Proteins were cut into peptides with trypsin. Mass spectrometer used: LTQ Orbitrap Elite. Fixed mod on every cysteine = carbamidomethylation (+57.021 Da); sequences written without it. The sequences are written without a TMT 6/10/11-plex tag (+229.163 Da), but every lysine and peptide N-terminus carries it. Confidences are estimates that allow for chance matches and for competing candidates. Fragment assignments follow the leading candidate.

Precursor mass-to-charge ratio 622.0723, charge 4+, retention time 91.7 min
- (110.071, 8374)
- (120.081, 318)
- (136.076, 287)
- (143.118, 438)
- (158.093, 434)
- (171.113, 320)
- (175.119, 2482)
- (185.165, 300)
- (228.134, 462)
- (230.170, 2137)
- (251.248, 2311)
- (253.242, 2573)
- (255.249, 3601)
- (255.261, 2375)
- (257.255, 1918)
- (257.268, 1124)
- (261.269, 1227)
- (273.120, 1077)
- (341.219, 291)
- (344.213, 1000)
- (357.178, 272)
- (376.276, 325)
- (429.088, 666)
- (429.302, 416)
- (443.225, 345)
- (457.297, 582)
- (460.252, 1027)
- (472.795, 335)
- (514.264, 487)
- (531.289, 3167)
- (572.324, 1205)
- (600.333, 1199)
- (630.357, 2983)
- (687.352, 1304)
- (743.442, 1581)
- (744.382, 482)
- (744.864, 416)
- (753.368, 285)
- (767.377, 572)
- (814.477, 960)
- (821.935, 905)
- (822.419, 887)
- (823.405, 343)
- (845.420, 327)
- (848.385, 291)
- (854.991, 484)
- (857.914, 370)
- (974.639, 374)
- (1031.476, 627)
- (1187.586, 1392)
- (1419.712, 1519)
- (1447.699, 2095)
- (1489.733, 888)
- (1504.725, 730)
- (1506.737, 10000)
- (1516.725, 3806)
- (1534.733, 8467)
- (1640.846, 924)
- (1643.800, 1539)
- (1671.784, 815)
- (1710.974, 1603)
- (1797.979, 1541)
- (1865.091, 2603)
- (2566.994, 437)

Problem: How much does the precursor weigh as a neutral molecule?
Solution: (m/z − 1.00728) × 4 = 2484.260 Da.

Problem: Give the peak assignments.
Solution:
Imm-H 110.071
Imm-Y 136.076
internal-VA-CO 143.118
y1-NH3 158.093
internal-VA 171.113
y1 175.119
internal-VAG 228.134
whole tag 230.170
y2-NH3 273.120
internal-LVAG 341.219
b1 344.213
internal-AGID 357.178
a2 429.302
y4-NH3 443.225
b2 457.297
y4 460.252
y5-NH3 514.264
y5 531.289
b3 572.324
y6 630.357
b4 687.352
y7 743.442
y8 814.477
b6 845.420
b8 1031.476
b9 1187.586
a11 1419.712
b11 1447.699
a12 1506.737
b12-H2O 1516.725
b12 1534.733
y15 1640.846
a13 1643.800
b13 1671.784

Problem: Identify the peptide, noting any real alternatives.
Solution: NIDDGTADRPYSHALVAGIDR (confidence 0.99)

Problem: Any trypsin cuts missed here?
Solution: None.

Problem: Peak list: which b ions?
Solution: b1, b2, b3, b4, b6, b8, b9, b11, b12 and b13.

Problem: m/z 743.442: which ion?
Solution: It is y7 at m/z 743.442: the last 7 residues (LVAGIDR), charge 1+.